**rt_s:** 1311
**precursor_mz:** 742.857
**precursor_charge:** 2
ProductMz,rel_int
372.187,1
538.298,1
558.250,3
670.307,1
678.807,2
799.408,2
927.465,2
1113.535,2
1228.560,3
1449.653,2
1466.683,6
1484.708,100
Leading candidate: KQDADQNFYTVR, probable, 90%
Modified residues: none; Calculated monoisotopic mass: 1483.7056 Da; Explained intensity: 94%; Backbone bonds with an ion: 6 of 11; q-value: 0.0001; Protein's organism: Caulobacter vibrioides; Observed mass: 1483.699 Da; Order not shown by the fragments: A4-D5, N7-F8, Y9-R12
Assignments:
372.187	b3
538.298	y4
558.250	b5
670.307	y11-17^2
678.807	y11^2
799.408	y6
927.465	y7
1113.535	y9
1228.560	y10
1484.708	parent

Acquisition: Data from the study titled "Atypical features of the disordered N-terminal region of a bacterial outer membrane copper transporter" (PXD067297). Source species: Caulobacter vibrioides NA1000. Sample conditions: strain: NA1000; medium: PYE. The digest was prepared with trypsin. Acquired on timsTOF Pro.